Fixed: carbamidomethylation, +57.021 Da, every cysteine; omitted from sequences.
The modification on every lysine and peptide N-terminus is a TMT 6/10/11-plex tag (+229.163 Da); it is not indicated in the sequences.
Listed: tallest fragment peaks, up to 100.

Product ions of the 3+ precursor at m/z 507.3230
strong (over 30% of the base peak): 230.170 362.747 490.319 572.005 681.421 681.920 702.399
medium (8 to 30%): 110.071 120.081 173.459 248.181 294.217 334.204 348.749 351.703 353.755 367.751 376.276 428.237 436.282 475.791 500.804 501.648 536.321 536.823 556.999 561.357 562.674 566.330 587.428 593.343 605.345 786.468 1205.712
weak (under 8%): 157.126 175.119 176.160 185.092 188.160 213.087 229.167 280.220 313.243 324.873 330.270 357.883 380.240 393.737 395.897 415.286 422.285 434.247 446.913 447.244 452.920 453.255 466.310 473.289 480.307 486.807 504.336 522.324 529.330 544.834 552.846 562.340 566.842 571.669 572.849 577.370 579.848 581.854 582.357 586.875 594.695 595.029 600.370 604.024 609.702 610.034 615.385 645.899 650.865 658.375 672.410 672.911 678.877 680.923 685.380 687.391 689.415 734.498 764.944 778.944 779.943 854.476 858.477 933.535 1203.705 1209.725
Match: KFPQGQK [90%]
Calculated mass: 1518.9491 Da
Intensity explained: 23%
Source protein: Antiviral innate immune response receptor RIG-I (RIGI, O95786)
Taxon: Homo sapiens
Neutral mass: 1518.947 Da
Order taken from the database: none
Peak assignments: 376.276 [y1 +K], 504.336 [y2 +Q], 561.357 [y3 +G], 689.415 [y4 +Q], 786.468 [y5 +P], 393.737 [y5 2+], 933.535 [y6 +F], 587.428 [b1 +K], 294.217 [b1 2+], 734.498 [b2 +F], 367.751 [b2 2+], 480.307 [b4 2+ +PQ], 572.849 [b6 2+ +GQ], 501.648 [parent-NH3 3+], 120.081 [F immonium], 230.170 [tag ion]

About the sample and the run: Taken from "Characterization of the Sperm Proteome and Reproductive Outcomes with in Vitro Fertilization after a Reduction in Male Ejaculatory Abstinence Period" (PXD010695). Origin (species): Homo sapiens. The sample: material: sperm from semen; clinical group: normal. enzyme=trypsin. Acquisition: HCD on Orbitrap Fusion.